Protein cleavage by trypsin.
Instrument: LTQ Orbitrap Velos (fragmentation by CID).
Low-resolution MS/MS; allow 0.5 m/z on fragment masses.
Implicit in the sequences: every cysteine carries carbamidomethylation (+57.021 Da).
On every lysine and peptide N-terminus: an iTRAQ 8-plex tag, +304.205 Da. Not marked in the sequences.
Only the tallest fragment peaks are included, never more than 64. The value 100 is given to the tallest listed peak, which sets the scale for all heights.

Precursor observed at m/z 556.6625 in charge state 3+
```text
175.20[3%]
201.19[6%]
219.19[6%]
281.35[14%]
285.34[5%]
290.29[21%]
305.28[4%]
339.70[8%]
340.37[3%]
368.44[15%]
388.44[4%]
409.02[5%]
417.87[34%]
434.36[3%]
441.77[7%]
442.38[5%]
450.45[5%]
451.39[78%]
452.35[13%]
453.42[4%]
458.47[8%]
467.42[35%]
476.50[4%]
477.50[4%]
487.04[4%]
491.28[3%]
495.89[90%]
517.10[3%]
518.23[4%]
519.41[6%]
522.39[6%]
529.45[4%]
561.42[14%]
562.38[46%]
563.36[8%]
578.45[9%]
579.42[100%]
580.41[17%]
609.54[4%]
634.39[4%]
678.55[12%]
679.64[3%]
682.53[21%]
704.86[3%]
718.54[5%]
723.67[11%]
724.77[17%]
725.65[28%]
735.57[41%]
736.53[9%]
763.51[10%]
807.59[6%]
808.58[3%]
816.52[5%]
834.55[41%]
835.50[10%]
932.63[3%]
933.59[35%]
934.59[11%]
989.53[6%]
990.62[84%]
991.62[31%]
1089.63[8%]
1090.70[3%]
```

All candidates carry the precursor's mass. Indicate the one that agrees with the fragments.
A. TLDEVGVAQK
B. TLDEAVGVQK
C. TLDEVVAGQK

The answer is B.

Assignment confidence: 99%
Fragment matches: 451.39 -> y1, 579.42 -> y2, 290.29 -> y2^2, 678.55 -> y3, 339.70 -> y3^2, 735.57 -> y4, 368.44 -> y4^2, 519.41 -> b2, 634.39 -> b3, 763.51 -> b4, 933.59 -> b6, 467.42 -> b6^2, 990.62 -> b7, 495.89 -> b7^2, 1089.63 -> b8, 609.54 -> b9^2, 434.36 -> y1-NH3, 561.42 -> y2-H2O, 562.38 -> y2-NH3, 718.54 -> y4-NH3, 816.52 -> b5-H2O, 458.47 -> b6-H2O^2, 417.87 -> y5^2 or b5^2, 834.55 -> b5 or y5, 452.35 -> y1 M+1, 563.36 -> y2-NH3 M+1, 580.41 -> y2 M+1, 679.64 -> y3 M+1, 736.53 -> y4 M+1, 934.59 -> b6 M+1, 991.62 -> b7 M+1, 1090.70 -> b8 M+1